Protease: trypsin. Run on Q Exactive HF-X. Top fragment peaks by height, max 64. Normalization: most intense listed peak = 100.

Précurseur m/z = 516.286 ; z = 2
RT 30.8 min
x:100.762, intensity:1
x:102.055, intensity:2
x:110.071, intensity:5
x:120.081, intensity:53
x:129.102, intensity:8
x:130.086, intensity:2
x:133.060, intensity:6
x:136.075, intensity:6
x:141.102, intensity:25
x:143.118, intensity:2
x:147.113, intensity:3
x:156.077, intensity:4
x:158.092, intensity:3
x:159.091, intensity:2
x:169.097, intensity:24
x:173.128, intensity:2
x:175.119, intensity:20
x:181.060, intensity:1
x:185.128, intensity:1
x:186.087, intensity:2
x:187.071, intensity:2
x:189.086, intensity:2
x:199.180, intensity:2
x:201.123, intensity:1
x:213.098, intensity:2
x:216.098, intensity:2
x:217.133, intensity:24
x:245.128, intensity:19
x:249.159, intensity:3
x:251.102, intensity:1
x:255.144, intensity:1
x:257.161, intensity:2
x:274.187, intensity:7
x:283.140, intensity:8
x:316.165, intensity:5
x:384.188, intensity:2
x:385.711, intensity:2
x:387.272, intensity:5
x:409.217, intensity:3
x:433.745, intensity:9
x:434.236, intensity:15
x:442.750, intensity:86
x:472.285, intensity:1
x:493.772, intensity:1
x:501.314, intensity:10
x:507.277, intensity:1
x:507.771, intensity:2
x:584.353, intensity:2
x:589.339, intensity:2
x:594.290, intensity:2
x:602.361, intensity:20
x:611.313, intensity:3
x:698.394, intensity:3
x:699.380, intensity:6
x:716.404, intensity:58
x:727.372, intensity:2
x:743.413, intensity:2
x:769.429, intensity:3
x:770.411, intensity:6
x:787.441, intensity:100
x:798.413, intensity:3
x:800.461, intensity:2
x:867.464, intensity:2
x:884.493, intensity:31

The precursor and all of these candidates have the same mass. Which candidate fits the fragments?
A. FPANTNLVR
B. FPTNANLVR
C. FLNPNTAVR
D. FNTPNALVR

Chosen: A (FPANTNLVR).

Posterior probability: 99%
Identified fragments: y7+ 787.441, y8++ 442.750, y6+ 716.404, immonium F 120.081, y8+ 884.493, internal PA-CO 141.102, internal PA 169.097, a2+ 217.133, y5+ 602.361, y1+ 175.119, b2+ 245.128, y8-NH3++ 434.236, y4+ 501.314, y8-H2O++ 433.745, internal PAN 283.140, y2+ 274.187, y7-NH3+ 770.411, y6-NH3+ 699.380, y3+ 387.272, b3+ 316.165, y7-H2O+ 769.429, y6-H2O+ 698.394, y1-NH3+ 158.092, internal PANTNL 611.313, precursor-NH3++ 507.771, y2-NH3+ 257.161, y7-NH3++ 385.711, internal NT 216.098, y8-NH3+ 867.464, internal AN 186.087, y5-H2O+ 584.353, internal PANT 384.188, precursor-H2O++ 507.277